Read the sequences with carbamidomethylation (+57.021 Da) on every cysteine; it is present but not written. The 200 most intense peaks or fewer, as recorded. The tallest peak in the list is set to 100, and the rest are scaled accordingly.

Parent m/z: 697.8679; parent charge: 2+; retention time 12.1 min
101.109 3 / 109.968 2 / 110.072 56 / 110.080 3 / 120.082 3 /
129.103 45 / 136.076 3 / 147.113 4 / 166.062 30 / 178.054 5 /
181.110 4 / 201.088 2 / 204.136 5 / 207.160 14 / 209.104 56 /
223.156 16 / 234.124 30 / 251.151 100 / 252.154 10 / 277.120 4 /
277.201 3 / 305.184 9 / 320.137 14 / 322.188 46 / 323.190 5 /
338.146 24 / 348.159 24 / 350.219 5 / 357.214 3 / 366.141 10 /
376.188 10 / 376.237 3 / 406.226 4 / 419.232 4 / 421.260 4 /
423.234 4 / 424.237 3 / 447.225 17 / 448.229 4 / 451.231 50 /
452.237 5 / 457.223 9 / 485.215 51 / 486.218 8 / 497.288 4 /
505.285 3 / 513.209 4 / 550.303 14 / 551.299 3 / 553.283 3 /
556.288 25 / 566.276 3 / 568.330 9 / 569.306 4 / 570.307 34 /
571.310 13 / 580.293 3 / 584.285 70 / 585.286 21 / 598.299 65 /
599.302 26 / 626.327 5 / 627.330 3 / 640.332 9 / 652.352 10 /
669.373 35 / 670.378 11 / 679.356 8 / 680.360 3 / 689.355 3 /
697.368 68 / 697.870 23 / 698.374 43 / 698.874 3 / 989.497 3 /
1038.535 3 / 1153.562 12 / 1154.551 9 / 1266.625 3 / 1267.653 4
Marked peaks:
147.113  y1
204.136  y2
305.184  y3
406.226  y4
640.332  y6
1038.535  y10
1153.562  y11
1266.625  y12
357.214  b3
989.497  b9
129.103  y1-H2O
101.109  a1
689.355  parent-NH3(2+)
697.870  parent(2+)
136.076  imm Y
Best candidate: KIDANNVAYTTGK
Posterior probability: 0.90
Modified residues: none | Elemental formula: C60H99N17O21 | Precursor mass error: +0.8 ppm | Share of listed intensity explained: 10% | Bonds covered: 8 of 12 | Organism: Homo sapiens | Peptide ends: one end was not made by the enzyme | Order not shown by the fragments: A4-V7, A8-Y9

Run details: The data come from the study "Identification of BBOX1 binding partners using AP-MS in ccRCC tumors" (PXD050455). Biological source: Homo sapiens. Experimental condition: material: cell-derived xenograft tumor; extract: HA-agarose immunoprecipitate, tryptic digest. Proteolytic enzyme: trypsin. Setup: Q Exactive HF, HCD.